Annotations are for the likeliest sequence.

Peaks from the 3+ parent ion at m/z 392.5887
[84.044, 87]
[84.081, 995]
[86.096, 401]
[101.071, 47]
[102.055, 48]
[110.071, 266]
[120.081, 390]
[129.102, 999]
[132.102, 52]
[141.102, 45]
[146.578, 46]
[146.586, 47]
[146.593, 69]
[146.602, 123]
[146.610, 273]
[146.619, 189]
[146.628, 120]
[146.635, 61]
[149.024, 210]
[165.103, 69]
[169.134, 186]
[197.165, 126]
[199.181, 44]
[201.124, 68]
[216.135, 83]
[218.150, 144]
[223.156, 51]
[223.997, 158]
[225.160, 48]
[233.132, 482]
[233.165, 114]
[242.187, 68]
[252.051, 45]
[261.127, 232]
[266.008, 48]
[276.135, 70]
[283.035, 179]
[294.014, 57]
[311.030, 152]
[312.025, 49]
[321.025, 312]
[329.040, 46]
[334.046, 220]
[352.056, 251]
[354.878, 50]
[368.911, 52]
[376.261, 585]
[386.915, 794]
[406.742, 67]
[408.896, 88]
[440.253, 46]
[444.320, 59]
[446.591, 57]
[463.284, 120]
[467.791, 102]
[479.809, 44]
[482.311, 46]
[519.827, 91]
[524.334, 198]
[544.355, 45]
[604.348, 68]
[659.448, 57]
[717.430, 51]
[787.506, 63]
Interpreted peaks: 218.150 is y2+ +KA, 444.320 is y4+ +LL, 659.448 is y6+ +SK, 787.506 is y7+ +Q, 467.791 is y8++ +F, 524.334 is y9++ +L, 242.187 is b2+ +KL, 604.348 is b5+ +FQS, 479.809 is b8++ +KLL, 201.124 is y2-NH3+, 225.160 is b2-NH3+, 386.915 is prec-NH3+++, 84.044 is immonium Q-NH3, 84.081 is immonium K-NH3, 86.096 is immonium L/I, 101.071 is immonium Q, 120.081 is immonium F
ID: KLFQSKLLKA [0.50] / KLFQSKLIKA [0.50]
Precursor neutral mass: 1174.744 Da

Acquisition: Sample species: Homo sapiens. Sample conditions: run type: fraction series; strain: SK-N-MC expressing HLA-A*02:01; material: cells; health: Ewing sarcoma; treatment: interferon gamma; dose: 100 IU/mL; time: 24 h; extract: HLA class I peptides (bb7.2 immunoprecipitation); fraction: 9. Data were acquired on peptides that had not been treated with a protease. Instrument: Orbitrap Fusion, HCD.